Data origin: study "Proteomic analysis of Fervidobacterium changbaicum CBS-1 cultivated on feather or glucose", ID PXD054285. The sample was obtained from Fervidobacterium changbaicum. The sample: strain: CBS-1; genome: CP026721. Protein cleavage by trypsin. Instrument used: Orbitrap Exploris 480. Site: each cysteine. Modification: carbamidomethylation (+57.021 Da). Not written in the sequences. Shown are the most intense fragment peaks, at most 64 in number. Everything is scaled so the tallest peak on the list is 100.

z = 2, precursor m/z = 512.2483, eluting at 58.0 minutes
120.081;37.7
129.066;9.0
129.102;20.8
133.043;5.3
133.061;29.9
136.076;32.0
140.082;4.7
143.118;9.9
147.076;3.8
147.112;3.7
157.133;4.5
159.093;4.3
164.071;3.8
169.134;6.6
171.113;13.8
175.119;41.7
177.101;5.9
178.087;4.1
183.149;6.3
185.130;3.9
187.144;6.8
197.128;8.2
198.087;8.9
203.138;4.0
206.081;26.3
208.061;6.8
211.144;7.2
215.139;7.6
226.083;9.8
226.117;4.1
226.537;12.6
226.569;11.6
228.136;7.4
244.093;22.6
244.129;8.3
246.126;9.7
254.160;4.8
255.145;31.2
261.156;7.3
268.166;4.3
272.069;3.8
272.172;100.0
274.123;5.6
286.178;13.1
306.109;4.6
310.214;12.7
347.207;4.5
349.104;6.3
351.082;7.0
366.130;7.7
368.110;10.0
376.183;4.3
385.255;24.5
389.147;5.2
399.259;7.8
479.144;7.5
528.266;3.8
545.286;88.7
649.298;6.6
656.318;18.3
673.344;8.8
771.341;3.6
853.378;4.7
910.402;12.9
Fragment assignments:
y1 +N 133.061
y2 +K 261.156
y3 +D 376.183
y5 +SW 649.298
y7 +GF 853.378
y8 +G 910.402
b2 +LG 171.113
b3 +G 228.136
y2-NH3 244.129
a2 143.118
imm F 120.081
imm W 159.093
Ranking: {"LGGFSWDKN": "highly likely, 90%"}
Calculated mass: 1022.4821 Da | Cleavages seen: 7 of 8 | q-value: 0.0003 | Taxon: Fervidobacterium changbaicum | Peptide ends: one end was not made by the enzyme | Residues the ladder does not order: S5-W6